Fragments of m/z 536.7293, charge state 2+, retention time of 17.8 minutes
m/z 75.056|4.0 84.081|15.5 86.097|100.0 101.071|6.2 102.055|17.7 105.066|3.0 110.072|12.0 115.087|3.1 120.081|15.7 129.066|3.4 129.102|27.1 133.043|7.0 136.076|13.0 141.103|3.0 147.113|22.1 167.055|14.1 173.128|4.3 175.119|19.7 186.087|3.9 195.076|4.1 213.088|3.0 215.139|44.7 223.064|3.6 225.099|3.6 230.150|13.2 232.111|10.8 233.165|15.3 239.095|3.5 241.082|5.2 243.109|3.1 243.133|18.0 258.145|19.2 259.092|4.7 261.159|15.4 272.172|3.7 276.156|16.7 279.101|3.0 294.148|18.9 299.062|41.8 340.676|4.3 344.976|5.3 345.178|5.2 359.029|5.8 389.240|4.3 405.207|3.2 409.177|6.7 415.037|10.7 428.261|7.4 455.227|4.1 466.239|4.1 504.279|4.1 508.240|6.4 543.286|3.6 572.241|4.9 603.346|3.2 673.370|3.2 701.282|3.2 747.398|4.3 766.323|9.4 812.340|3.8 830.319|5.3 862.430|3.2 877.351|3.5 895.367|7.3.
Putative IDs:
1. LEEEYDM[+15.9949]K	firm, 99%
PTMs: oxidation on M7; Calculated monoisotopic mass: 1071.4430 Da; Precursor mass error: +0.9 ppm; Share of listed intensity explained: 50%; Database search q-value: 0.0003; Measured neutral mass: 1071.444 Da
Fragment annotation: 84.08 [immonium K-NH3], 86.10 [immonium L/I], 102.06 [immonium E], 129.10 [y1-H2O], 136.08 [immonium Y], 147.11 [y1], 215.14 [a2], 230.15 [y2-CH4SO], 243.13 [b2], 294.15 [y2], 345.18 [y3-CH4SO], 409.18 [y3], 508.24 [y4-CH4SO], 572.24 [y4], 701.28 [y5], 766.32 [y6-CH4SO], 830.32 [y6], 895.37 [y7-CH4SO]
Probable co-eluting peptide: NPDGSVVTER (2+, m/z 537.27): 175.12 [y1], 405.21 [y3], 504.28 [y4], 603.35 [y5], 747.40 [y7], 862.43 [y8]

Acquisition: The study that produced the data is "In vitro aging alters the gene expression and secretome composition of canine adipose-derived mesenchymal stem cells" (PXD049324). The specimen is from Canis lupus familiaris. Experimental condition: strain: adipose-derived mesenchymal stem cells; material: secretome (conditioned culture medium); health: healthy donor; medium: serum-free DMEM low glucose, 48 h; extract: TCA/deoxycholate protein precipitation, trypsin digest. Digest: trypsin. Recorded on Q Exactive Plus.